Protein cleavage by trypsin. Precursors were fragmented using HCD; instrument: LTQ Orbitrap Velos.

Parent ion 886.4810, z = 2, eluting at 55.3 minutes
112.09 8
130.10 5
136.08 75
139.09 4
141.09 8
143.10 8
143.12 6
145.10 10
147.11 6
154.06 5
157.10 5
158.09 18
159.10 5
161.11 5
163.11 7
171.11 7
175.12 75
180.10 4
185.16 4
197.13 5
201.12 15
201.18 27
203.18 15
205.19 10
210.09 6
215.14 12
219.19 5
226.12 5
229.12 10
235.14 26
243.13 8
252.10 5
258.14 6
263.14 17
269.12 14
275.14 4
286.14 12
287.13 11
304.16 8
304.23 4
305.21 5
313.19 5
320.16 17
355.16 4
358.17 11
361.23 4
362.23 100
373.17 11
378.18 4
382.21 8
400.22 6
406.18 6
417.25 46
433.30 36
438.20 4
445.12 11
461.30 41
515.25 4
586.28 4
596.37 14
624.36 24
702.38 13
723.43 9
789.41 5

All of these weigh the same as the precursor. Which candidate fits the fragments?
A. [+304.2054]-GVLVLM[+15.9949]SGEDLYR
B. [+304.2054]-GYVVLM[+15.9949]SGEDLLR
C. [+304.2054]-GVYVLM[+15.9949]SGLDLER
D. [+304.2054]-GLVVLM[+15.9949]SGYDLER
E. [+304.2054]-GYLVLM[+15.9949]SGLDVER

[+304.2054]-GVYVLM[+15.9949]SGLDLER, listed as C.

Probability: 0.99
Peak assignments: 112.09 = imm(R-17); 136.08 = imm(Y); 143.12 = int GL-28; 158.09 = y1-17; 171.11 = int GL; 175.12 = y1; 201.12 = int LD-28; 215.14 = int LE-28; 229.12 = int LD; 235.14 = int VY-28; 243.13 = int LE; 258.14 = int SGL; 263.14 = int VY; 286.14 = int GLD; 287.13 = y2-17; 304.16 = y2; 305.21 = whole tag; 362.23 = b1; 373.17 = int SGLD; 400.22 = y3-17; 417.25 = y3; 433.30 = a2; 461.30 = b2; 515.25 = y4-17; 596.37 = a3; 624.36 = b3; 702.38 = y6; 723.43 = b4; 789.41 = y7